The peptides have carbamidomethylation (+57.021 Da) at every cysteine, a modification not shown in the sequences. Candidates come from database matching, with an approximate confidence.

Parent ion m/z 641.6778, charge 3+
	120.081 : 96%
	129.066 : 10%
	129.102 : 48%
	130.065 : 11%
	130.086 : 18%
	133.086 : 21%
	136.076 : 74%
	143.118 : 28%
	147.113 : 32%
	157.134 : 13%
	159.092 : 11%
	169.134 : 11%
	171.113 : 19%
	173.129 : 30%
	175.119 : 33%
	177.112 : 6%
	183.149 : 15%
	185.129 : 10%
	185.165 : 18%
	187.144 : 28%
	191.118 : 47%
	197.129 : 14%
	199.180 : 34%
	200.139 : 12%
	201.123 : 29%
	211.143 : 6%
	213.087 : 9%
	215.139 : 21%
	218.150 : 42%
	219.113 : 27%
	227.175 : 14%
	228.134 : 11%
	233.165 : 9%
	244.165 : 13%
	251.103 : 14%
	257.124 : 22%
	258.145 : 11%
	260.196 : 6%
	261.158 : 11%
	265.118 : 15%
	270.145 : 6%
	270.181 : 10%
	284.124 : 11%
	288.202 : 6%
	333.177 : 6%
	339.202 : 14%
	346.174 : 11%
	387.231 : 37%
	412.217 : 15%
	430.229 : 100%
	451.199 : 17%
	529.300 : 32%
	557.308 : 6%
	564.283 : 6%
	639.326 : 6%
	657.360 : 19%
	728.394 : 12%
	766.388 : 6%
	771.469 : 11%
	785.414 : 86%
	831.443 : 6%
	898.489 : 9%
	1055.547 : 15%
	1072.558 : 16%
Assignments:
147.113  y1 +K
218.150  y2 +A
333.177  y3 +D
430.229  y4 +P
529.300  y5 +V
657.360  y6 +Q
728.394  y7 +A
785.414  y8 +G
1072.558  y11 +SSL
219.113  b2 +AF
129.102  y1-H2O
130.086  y1-NH3
200.139  y2-H2O
201.123  y2-NH3
412.217  y4-H2O
451.199  b4-H2O
564.283  b5-H2O
191.118  a2
129.066  int(GA)
143.118  int(GL-CO)
169.134  int(VP-CO)
171.113  int(GL)
197.129  int(VP)
213.087  int(PD)
228.134  int(QV)
251.103  int(YS)
257.124  int(GAQ)
258.145  int(GLS)
270.181  int(IVG)
284.124  int(PDA)
120.081  F immonium
136.076  Y immonium
Best candidate: AFYSIVGLSSLGAQVPDAK
Assignment confidence: very high
Modifications: none; Error: -1.7 ppm; Explained intensity: 66%; From protein: Dolichyl-diphosphooligosaccharide--protein glycosyltransferase subunit 2 (RPN2, P04844); Residues: 51-69; Neutral mass: 1922.012 Da

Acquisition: Derived from Homo sapiens. Sample conditions: run type: fraction series; strain: HEK293; material: cells; dose: 250 µg peptide; fraction: 05. Fragmentation used: HCD.